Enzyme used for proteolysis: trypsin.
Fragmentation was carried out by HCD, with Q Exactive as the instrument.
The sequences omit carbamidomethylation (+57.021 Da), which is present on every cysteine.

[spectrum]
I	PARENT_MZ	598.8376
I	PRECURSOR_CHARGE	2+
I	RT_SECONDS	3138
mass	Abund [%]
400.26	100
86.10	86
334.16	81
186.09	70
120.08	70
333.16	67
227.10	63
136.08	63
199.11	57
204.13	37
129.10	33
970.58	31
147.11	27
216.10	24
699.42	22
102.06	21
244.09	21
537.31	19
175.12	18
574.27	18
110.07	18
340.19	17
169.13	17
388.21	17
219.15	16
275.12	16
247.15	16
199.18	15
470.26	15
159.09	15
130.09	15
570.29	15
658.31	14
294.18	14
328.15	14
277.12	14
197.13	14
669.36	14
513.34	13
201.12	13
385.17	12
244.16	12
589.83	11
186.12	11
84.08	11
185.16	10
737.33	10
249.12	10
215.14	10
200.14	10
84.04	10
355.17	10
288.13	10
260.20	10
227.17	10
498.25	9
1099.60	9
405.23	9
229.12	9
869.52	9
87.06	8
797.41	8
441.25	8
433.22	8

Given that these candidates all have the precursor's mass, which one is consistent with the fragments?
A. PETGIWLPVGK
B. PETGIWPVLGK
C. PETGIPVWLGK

PETGIWLPVGK, choice A.

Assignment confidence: confident, 99%
Ions assigned:
| m/z | ion |
|---|---|
| 400.26 | y4 |
| 86.10 | imm(L/I) |
| 227.10 | b2 |
| 199.11 | a2 |
| 204.13 | y2 |
| 129.10 | y1-H2O |
| 970.58 | y9 |
| 147.11 | y1 |
| 699.42 | y6 |
| 102.06 | imm(E) |
| 470.26 | a5 |
| 159.09 | imm(W) |
| 130.09 | y1-NH3 |
| 328.15 | b3 |
| 513.34 | y5 |
| 385.17 | b4 |
| 589.83 | p-H2O++ |
| 186.12 | y2-H2O |
| 84.08 | imm(K-NH3) |
| 84.04 | imm(E-H2O) |
| 498.25 | b5 |
| 1099.60 | y10 |
| 869.52 | y8 |
| 797.41 | b7 |